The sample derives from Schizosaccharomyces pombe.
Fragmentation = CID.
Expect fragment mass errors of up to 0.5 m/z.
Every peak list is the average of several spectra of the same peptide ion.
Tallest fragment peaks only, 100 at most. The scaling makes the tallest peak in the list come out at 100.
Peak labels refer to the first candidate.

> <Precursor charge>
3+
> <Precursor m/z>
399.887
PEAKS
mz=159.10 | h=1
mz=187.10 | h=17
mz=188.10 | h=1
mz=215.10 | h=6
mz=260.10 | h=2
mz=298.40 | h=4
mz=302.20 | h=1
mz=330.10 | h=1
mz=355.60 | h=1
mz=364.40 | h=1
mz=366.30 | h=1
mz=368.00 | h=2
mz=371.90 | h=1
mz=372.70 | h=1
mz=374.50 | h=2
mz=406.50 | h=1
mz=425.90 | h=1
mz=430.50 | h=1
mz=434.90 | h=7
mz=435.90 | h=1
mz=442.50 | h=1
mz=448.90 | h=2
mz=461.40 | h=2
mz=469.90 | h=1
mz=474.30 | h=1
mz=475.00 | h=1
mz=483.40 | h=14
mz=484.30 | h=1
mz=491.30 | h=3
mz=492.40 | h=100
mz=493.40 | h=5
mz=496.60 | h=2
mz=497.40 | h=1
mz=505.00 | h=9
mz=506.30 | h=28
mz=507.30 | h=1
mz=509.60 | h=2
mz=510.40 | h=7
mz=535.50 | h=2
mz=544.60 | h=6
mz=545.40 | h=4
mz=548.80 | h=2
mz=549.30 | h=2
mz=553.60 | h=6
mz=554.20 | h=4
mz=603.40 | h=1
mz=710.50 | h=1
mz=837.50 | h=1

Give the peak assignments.
298.40 = y5++; 434.90 = y8++ +GTD; 492.40 = y9++ +D; 548.80 = y10++ +I; 215.10 = b2+ +TI; 483.40 = y9-H2O++; 187.10 = a2+

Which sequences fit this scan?
TIDGTDVHVIK [high, 99%]

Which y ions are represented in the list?
y5, y8, y9 and y10.

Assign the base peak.
m/z 492.40 corresponds to y9++, i.e. the last 9 residues (DGTDVHVIK), charge 2+.

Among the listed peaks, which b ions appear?
b2.